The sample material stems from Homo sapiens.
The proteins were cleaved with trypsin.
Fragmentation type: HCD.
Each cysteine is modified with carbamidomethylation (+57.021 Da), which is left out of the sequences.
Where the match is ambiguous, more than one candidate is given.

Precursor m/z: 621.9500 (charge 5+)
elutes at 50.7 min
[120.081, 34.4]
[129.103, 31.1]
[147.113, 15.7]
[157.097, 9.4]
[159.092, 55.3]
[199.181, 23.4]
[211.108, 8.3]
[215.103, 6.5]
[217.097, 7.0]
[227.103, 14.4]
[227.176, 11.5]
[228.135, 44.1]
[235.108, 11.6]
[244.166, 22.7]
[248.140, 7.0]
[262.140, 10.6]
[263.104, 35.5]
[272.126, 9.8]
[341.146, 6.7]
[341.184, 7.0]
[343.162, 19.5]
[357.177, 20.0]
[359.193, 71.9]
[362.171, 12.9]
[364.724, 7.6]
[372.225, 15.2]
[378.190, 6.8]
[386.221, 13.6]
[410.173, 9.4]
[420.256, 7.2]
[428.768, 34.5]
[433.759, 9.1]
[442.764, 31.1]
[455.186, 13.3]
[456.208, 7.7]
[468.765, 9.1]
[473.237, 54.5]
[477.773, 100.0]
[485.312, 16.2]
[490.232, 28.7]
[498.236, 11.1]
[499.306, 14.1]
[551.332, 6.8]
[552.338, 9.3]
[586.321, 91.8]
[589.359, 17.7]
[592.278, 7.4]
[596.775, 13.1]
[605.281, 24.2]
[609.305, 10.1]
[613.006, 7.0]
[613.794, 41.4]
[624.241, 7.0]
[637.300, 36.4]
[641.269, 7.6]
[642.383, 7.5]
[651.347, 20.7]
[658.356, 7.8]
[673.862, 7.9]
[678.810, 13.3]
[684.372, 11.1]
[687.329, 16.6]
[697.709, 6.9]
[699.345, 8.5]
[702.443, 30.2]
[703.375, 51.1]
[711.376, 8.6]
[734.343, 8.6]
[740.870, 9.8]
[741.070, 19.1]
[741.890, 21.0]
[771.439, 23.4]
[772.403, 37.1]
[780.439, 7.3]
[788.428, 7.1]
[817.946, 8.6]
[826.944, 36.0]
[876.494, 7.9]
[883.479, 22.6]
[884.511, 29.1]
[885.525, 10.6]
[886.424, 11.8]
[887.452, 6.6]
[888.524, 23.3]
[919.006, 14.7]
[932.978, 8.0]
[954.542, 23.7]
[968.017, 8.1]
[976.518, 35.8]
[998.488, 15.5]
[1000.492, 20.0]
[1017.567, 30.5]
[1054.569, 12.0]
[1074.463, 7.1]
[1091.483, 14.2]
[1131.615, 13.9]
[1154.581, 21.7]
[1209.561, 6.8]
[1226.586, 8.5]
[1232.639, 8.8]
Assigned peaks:
- y8(2+), 477.773
- y19(3+), 703.375
- y14(2+), 826.944
- y17(2+), 976.518
- y1-18, 129.103
- b8(2+), 442.764
- b8, 884.511
- y8, 954.542
- b7, 771.439
- y2, 244.166
- y15(2+), 883.479
- y12(2+), 741.890
- y17(3+), 651.347
- int. DALG, 357.177
- int. GVDA, 343.162
- y20(3+), 741.070
- y1, 147.113
- y16(2+), 919.006
- b9(2+), 499.306
- b7(2+), 386.221
- y19(2+), 1054.569
- y18(3+), 684.372
- int. GVD, 272.126
- b8-18(2+), 433.759
- y8-18(2+), 468.765
- y10, 1232.639
- int. PENRLT, 711.376
- y14-18(2+), 817.946
- y17-17(2+), 968.017
- b6, 658.356
- y6(2+), 364.724
- y16(3+), 613.006
- int. PEN, 341.146
Peptide matches:
1) NKKGTELLLGVDALGLHIYDPENRLTPK selected as M+1 [90%]
Modifications: none
Calculated monoisotopic mass: 3103.7030 Da
Bond coverage: 15 of 27
From protein: Merlin (NF2, P35240)
Location: 226-253
Taxon: Homo sapiens
Observed mass: 3104.714 Da (M+1 peak)
Probably mixed in: FDVQFPENNWINPDK (3+), giving y2 262.140, b2 263.104, y3 359.193, b3 362.171, y4 473.237, b4 490.232, y5 586.321, b5 637.300, y6 772.403, y8 1000.492, b9 1091.483, y10 1226.586